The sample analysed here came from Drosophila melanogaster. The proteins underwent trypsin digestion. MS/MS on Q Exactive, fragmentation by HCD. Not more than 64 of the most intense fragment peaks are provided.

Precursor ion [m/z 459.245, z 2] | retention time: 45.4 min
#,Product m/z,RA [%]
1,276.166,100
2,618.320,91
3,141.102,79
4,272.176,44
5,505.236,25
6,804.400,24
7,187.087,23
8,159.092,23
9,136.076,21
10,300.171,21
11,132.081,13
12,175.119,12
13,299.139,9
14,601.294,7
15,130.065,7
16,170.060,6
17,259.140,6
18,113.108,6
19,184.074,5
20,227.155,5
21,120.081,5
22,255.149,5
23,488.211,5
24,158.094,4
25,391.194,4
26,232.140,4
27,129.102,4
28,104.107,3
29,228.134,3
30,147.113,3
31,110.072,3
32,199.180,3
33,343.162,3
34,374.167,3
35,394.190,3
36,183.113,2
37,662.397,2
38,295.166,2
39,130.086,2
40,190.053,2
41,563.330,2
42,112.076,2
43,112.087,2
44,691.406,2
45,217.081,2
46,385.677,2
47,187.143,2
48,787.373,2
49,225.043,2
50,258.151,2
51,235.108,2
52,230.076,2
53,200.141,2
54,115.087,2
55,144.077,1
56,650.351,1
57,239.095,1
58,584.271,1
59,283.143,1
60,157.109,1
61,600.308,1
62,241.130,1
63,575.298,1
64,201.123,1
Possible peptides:
#1 WLLNDTR | fair
#2 WLLDNTR | speculative
Ion assignments under the best match: 175.12 y1+, 276.17 y2+, 391.19 y3+, 505.24 y4+, 618.32 y5+, 300.17 b2+, 157.11 y1-H2O+, 158.09 y1-NH3+, 259.14 y2-NH3+, 374.17 y3-NH3+, 488.21 y4-NH3+, 600.31 y5-H2O+, 601.29 y5-NH3+, 272.18 a2+, 200.14 int(LN-CO), 217.08 int(DT), 228.13 int(LN), 230.08 int(ND), 343.16 int(LND), 112.09 immonium R-NH3, 159.09 immonium W